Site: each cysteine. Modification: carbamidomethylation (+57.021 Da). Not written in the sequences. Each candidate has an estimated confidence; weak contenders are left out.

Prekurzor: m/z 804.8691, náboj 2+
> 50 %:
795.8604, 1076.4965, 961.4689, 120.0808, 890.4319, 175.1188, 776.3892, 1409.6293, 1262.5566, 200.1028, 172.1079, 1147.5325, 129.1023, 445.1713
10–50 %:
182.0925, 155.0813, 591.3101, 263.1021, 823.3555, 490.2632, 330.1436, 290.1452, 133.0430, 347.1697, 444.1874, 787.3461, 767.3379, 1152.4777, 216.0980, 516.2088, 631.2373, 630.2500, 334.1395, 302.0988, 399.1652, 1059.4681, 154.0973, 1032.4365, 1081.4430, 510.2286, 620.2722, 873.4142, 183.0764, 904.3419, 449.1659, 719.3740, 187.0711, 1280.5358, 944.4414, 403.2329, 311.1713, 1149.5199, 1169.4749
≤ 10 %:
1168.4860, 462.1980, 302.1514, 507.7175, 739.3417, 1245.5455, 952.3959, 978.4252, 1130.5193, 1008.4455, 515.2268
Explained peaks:
* 175.1188 = y1
* 290.1452 = y2
* 403.2329 = y3
* 490.2632 = y4
* 591.3101 = y5
* 719.3740 = y6
* 776.3892 = y7
* 890.4319 = y8
* 961.4689 = y9
* 1076.4965 = y10
* 1147.5325 = y11
* 1262.5566 = y12
* 1409.6293 = y13
* 200.1028 = b2
* 347.1697 = b3
* 462.1980 = b4
* 944.4414 = y9-NH3
* 1059.4681 = y10-NH3
* 182.0925 = b2-H2O
* 183.0764 = b2-NH3
* 330.1436 = b3-NH3
* 444.1874 = b4-H2O
* 445.1713 = b4-NH3
* 515.2268 = b5-H2O
* 516.2088 = b5-NH3
* 630.2500 = b6-H2O
* 631.2373 = b6-NH3
* 172.1079 = a2
* 795.8604 = parent-H2O^2+
* 187.0711 = int. DA
* 263.1021 = int. FD
* 302.0988 = int. DAD
* 334.1395 = int. AFD
* 449.1659 = int. FDAD
* 120.0808 = F immonium
Putative peptide: QAFDADANGQTSIDR
P(correct): 99%
Lower-ranked matches: none
Modifications: none
Elemental formula: C65H101N21O27
Precursor mass error: +3.8 ppm
Share of listed intensity explained: 74%
Species: Giardia intestinalis

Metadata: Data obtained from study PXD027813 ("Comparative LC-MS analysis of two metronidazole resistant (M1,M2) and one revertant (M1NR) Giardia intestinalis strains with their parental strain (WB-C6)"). The biological source of the sample is Giardia lamblia ATCC 50803. Sample details: material: trophozoite cells; medium: TYI-S-33; strain: WB-C6; genotype: parental, metronidazole sensitive. The sample was digested using trypsin. How were the spectra acquired? On Q Exactive Plus, using HCD.